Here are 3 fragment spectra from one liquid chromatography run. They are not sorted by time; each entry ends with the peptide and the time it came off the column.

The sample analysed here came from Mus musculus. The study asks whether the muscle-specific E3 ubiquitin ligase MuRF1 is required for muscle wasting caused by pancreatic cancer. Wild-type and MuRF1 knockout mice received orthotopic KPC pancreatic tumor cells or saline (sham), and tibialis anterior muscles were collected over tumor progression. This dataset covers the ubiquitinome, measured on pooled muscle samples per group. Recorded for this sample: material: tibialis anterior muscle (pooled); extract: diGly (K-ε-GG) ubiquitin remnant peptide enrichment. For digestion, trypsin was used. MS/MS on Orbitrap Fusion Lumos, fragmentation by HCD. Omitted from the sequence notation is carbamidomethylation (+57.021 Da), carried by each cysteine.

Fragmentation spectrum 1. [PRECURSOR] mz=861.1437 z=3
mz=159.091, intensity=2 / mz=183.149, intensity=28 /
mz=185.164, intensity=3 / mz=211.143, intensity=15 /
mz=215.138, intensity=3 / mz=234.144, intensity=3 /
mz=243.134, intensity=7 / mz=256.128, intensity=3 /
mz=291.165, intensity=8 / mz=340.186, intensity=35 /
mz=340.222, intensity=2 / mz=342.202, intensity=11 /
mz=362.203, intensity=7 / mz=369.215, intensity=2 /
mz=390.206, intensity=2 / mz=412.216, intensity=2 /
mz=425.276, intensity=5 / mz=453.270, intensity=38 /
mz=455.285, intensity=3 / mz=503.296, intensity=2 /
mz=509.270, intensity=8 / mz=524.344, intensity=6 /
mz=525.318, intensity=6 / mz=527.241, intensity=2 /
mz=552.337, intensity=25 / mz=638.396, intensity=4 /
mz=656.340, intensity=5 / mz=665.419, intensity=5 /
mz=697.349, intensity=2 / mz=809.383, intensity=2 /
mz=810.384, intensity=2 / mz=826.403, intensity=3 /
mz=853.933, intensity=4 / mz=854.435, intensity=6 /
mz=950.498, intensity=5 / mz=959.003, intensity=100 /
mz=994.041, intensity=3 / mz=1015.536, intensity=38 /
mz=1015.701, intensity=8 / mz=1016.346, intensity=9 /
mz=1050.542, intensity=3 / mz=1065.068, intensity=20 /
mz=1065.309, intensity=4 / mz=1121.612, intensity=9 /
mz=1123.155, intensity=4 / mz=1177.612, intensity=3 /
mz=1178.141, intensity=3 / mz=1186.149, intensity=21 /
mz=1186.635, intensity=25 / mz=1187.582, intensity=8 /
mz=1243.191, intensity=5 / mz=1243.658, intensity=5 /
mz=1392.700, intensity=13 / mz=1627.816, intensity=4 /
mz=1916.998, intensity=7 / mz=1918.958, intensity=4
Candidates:
  PIELVIPITGRPPPTASWFFAGSK - 0.99
Peak labels:
| m/z | ion |
|---|---|
| 959.003 | y18^2 |
| 1015.536 | y19^2 |
| 453.270 | b4 |
| 340.186 | b3 |
| 183.149 | a2 |
| 552.337 | b5 |
| 1186.149 | y22^2 |
| 1065.068 | y20^2 |
| 211.143 | b2 |
| 1392.700 | y13 |
| 342.202 | int ELV |
| 1121.612 | y21^2 |
| 291.165 | y3 |
| 509.270 | y5 |
| 243.134 | int IE |
| 362.203 | y4 |
| 1916.998 | y18 |
| 524.344 | a5 |
| 854.435 | y16^2+i |
| 425.276 | a4 |
| 656.340 | y6 |
| 665.419 | b6 |
| 853.933 | y16^2 |
| 215.138 | int IT |
| 455.285 | int IELV |
| 234.144 | y2 |
| 159.091 | immonium W |
| 369.215 | int PITG |
Retention time: 82.0 min

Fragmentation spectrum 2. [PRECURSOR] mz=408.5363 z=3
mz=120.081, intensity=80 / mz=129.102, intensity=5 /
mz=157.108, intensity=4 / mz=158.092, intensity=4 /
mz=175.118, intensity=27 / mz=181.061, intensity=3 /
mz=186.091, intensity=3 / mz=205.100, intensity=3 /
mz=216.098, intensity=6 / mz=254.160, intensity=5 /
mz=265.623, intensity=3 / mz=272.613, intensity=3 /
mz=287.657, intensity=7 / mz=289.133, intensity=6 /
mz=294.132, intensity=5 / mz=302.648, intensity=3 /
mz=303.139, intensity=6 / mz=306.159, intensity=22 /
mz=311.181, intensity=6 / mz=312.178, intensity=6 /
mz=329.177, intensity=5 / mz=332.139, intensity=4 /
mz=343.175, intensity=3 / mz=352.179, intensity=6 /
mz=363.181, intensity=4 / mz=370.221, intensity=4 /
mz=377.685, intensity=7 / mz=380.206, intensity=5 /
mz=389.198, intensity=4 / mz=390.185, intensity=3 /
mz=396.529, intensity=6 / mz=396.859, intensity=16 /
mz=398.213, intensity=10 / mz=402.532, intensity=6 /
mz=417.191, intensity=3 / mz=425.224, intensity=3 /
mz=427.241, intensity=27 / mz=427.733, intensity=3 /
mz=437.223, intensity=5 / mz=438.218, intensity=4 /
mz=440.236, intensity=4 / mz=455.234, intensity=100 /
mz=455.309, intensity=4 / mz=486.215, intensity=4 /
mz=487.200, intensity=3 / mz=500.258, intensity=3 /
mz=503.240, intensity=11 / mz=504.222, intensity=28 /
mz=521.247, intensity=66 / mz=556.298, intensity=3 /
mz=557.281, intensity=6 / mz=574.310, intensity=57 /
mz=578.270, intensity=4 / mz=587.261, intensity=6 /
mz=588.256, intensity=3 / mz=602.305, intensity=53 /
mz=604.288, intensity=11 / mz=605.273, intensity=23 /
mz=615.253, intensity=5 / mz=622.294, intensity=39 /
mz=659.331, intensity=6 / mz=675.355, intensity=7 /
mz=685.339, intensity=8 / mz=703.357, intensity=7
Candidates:
  RPGSGFTNTMR - 0.99
Peak labels:
| m/z | ion |
|---|---|
| 455.234 | b5 |
| 120.081 | immonium F |
| 521.247 | y4 |
| 574.310 | a6 |
| 602.305 | b6 |
| 622.294 | y5 |
| 504.222 | y4-17 |
| 427.241 | a5 |
| 175.118 | y1 |
| 605.273 | y5-17 |
| 306.159 | y2 |
| 503.240 | y4-18 |
| 604.288 | y5-18 |
| 398.213 | b4 |
| 685.339 | b7-18 |
| 352.179 | b7^2 |
| 289.133 | y2-17 |
| 402.532 | precursor-18^3 |
| 303.139 | y5-17^2 |
| 216.098 | int TN |
| 311.181 | b3 |
| 437.223 | b5-18 |
| 380.206 | b4-18 |
| 254.160 | b2 |
| 157.108 | y1-18 |
| 389.198 | y3-18 |
| 158.092 | y1-17 |
| 370.221 | a4 |
| 302.648 | y5-18^2 |
| 343.175 | b7-18^2 |
Retention time: 30.1 min

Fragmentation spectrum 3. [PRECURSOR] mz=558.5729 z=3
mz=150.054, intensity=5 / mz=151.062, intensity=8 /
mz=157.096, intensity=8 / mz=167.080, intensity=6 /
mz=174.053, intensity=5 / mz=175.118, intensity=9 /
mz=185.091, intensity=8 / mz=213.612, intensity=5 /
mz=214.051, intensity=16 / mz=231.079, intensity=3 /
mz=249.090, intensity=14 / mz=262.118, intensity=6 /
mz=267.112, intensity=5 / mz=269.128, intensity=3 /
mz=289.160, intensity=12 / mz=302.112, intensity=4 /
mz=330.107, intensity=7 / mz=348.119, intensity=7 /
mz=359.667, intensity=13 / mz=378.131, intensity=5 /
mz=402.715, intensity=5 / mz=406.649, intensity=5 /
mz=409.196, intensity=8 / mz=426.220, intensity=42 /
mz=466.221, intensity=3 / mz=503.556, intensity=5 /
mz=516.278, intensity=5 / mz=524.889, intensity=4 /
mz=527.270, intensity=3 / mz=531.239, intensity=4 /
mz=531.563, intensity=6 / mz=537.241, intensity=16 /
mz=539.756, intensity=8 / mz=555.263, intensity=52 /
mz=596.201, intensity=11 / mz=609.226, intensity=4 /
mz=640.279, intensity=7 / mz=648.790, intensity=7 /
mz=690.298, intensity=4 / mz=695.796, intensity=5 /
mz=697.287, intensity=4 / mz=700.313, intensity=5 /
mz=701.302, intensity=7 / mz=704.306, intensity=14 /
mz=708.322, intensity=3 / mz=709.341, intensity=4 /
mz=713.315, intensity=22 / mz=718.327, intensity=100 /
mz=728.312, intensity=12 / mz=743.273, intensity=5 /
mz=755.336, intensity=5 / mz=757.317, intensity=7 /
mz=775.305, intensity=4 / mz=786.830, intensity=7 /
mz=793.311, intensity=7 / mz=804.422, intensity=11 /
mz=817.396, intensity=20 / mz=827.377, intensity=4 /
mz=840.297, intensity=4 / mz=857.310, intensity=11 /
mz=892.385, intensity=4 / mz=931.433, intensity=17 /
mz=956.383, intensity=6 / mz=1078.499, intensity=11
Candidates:
  TM(+15.99)EW(+31.99)FNVYEHNR - 0.90
Peak labels:
| m/z | ion |
|---|---|
| 718.327 | y5 |
| 555.263 | y4 |
| 426.220 | y3 |
| 713.315 | y10^2 |
| 817.396 | y6 |
| 931.433 | y7 |
| 537.241 | precursor-64^3 |
| 249.090 | b2 |
| 704.306 | y10-18^2 |
| 359.667 | y5^2 |
| 289.160 | y2 |
| 1078.499 | y8 |
| 596.201 | b4 |
| 857.310 | b6 |
| 175.118 | y1 |
| 539.756 | y8^2 |
| 185.091 | b2-64 |
| 409.196 | y6^2 |
| 640.279 | y9-17^2 |
| 786.830 | y11^2 |
| 701.302 | y5-17 |
| 648.790 | y9^2 |
| 348.119 | int EW(+31.99) |
| 330.107 | int EW(+31.99)-18 |
| 793.311 | b6-64 |
| 262.118 | int FN |
| 956.383 | b7 |
| 743.273 | b5 |
| 378.131 | b3 |
| 213.612 | y3^2 |
| 700.313 | y5-18 |
| 609.226 | int EW(+31.99)FN |
| 531.239 | y8-17^2 |
| 840.297 | b6-17 |
| 892.385 | b7-64 |
| 524.889 | y11^3 |
| 466.221 | y7^2 |
| 231.079 | b2-18 |
| 269.128 | y4-18^2 |
Retention time: 45.3 min